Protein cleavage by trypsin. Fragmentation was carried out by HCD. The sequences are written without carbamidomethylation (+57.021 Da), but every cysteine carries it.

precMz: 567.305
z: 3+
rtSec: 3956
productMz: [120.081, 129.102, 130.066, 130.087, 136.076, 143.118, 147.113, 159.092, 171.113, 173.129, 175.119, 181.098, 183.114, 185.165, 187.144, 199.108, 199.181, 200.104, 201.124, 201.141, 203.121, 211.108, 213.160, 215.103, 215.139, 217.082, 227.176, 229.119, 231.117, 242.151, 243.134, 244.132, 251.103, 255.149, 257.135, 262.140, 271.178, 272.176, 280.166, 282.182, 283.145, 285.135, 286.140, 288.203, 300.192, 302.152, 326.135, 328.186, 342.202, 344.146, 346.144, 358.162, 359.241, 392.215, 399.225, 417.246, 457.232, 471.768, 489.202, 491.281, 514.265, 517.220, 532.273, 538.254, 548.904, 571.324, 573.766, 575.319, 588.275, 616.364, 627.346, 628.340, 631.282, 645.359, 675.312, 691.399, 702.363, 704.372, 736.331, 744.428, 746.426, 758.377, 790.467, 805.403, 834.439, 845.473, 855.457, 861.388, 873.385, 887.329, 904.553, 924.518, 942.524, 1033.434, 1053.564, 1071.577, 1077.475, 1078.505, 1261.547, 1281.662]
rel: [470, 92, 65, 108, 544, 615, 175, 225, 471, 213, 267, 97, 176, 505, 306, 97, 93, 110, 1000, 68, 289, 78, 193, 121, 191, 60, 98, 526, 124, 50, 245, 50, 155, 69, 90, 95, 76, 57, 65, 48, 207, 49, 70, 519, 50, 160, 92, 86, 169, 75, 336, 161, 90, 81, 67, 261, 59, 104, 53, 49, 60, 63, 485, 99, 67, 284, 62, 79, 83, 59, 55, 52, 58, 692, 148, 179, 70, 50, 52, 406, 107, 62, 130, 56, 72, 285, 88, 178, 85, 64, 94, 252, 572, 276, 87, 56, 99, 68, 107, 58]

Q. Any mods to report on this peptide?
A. No reportable modification.

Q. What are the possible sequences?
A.
* AVMVDLEPTVIDEIR: 99%

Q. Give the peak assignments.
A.
y1	175.119
y2	288.203
y3	417.246
y4	532.273
y5	645.359
y6	744.428
y7	845.473
y8	942.524
y8++	471.768
y9	1071.577
b2	171.113
b3	302.152
b7	758.377
y2-NH3	271.178
y4-H2O	514.265
y5-H2O	627.346
y8-H2O	924.518
y9-H2O	1053.564
y11-H2O	1281.662
a2	143.118
int(VDL)	328.186
int(MVD)	346.144
int(DLE)	358.162
int(VDLE)	457.232
Likely also present: VLEVDIGDWHFEDK, charge 3, m/z 567.94; its peaks: y1 147.113, b2 213.160, y2 262.140, b3 342.202, y4 538.254, y5 675.312, y6 861.388, y8 1033.434, y10 1261.547